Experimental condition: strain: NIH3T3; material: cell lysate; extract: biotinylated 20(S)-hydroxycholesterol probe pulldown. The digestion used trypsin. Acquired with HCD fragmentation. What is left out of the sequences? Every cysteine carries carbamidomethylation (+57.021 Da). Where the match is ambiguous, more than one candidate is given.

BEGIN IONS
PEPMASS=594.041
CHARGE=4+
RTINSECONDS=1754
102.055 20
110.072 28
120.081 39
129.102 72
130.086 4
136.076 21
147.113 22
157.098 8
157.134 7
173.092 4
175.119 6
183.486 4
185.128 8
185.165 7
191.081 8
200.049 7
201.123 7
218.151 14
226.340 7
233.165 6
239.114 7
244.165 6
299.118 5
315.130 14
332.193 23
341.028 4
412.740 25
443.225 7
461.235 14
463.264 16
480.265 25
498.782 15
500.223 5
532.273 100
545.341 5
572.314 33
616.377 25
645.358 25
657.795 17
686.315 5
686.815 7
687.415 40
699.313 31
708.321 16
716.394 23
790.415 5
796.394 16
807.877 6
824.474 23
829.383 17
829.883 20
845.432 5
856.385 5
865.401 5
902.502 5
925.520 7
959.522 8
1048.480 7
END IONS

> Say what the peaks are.
mz,ion
147.11,y1 +K
218.15,y2 +A
332.19,y3 +N
461.24,y4 +E
532.27,y5 +A
645.36,y6 +I
716.39,y7 +A
845.43,y8 +E
157.10,b1 +[+43.0058]-I
796.39,b7
1048.48,b9 +HD
657.80,b11++ +HE
708.32,b12++ +T
829.38,b14++ +LE
130.09,y1-NH3
201.12,y2-NH3
443.23,y4-H2O
699.31,b12-H2O++
856.39,b15-NH3++
129.10,a1
157.13,internal AI-CO
185.13,internal AI
315.13,internal AEN
102.06,imm. E
110.07,imm. H
829.88,b14++ isotope

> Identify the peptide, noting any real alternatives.
* [+43.0058]-IVDRPGDHDHETLEAIAENAK: 90%

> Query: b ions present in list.
b1, b7, b9, b11, b12 and b14.